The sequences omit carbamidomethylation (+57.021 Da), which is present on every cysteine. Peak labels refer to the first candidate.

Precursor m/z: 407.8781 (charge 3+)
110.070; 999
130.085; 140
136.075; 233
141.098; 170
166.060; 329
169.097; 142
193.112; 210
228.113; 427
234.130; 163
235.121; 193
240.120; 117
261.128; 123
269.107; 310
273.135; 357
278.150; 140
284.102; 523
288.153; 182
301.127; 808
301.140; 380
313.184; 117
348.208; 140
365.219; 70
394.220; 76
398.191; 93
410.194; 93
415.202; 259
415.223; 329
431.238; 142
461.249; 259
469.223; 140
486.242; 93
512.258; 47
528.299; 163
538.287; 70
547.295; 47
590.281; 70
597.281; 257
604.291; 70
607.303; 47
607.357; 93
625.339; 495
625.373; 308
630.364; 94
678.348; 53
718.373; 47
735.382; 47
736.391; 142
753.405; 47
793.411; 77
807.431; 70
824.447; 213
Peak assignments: 110.070 = immonium H | 130.085 = y1-17 | 136.075 = immonium Y | 169.097 = internal PA | 235.121 = internal HP | 261.128 = y2-17 | 269.107 = internal HM | 273.135 = a2 | 278.150 = y2 | 301.127 = b2 | 313.184 = y5^2+ | 398.191 = y3-17 | 461.249 = y8^2+ | 469.223 = b4 | 528.299 = y4 | 597.281 = b5 | 625.339 = y5 | 736.391 = y6-17 | 753.405 = y6 | 807.431 = y7-17 | 824.447 = y7
Matches:
- YHPAQPLHMK [99%]
Modifications: none; Calculated monoisotopic mass: 1220.6124 Da; Bonds covered: 6 of 9; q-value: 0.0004; Observed mass: 1220.612 Da; Order not fixed by the main ion series: Y1-H2, L7-H8, M9-K10

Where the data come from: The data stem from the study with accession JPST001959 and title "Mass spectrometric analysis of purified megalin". The biological source of the sample is Rattus rattus. Experimental condition: extract: purified megalin with co-purified proteins. The proteins were cleaved with trypsin. Run on TripleTOF 5600.